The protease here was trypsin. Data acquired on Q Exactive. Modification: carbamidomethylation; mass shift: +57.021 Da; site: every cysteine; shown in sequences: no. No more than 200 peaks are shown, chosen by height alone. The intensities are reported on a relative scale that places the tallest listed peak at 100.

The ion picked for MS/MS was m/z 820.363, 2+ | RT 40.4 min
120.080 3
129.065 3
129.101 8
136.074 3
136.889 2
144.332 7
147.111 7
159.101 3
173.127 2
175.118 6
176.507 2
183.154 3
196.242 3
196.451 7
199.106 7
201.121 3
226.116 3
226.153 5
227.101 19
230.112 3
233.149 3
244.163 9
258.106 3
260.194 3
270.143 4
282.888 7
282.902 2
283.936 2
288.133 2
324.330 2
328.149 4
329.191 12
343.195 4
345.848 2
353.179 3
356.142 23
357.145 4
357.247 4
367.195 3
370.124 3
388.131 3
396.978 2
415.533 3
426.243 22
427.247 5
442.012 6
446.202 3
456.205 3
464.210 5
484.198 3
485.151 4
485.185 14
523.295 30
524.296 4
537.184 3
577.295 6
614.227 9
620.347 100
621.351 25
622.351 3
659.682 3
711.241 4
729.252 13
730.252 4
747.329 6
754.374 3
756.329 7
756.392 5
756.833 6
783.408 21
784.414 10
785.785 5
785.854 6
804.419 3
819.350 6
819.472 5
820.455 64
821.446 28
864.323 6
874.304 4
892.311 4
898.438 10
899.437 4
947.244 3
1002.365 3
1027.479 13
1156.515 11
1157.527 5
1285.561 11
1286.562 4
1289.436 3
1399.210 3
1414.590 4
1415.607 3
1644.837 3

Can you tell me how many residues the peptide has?
15 amino acid residues.

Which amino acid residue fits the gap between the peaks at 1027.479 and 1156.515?
It works out to 129.036, which fits glutamate (E) (residue mass 129.043).

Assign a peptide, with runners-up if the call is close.
GAPEEEEDYPPPPGR
Probability correct: 0.99

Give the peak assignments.
b2 at 129.065; Imm-Y at 136.074; y1 at 175.118; PE-28 internal at 199.106; b3 at 226.116; PE internal at 227.101; y3 at 329.191; PEE internal at 356.142; PEE internal iso1 at 357.145; EEE-18 internal at 370.124; EEE internal at 388.131; y4 at 426.243; y4 iso1 at 427.247; a5 at 456.205; b5 at 484.198; PEEE internal at 485.185; y5 at 523.295; y5 iso1 at 524.296; PEEEE internal at 614.227; y6 at 620.347; y6 iso1 at 621.351; y6 iso2 at 622.351; PEEEED internal at 729.252; PEEEED internal iso1 at 730.252; y13-18^2 at 747.329; y13^2 at 756.329; y13^2 iso1 at 756.833; y7 at 783.408; y7 iso1 at 784.414; y8 at 898.438; y8 iso1 at 899.437; b9-18 at 1002.365; y9 at 1027.479; y10 at 1156.515; y10 iso1 at 1157.527; y11 at 1285.561; y11 iso1 at 1286.562; y12 at 1414.590

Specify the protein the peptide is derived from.
RNA binding motif protein 4.3 (LOC115589474, A0A671Y0U1), residues 152 to 166.

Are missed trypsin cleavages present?
Zero.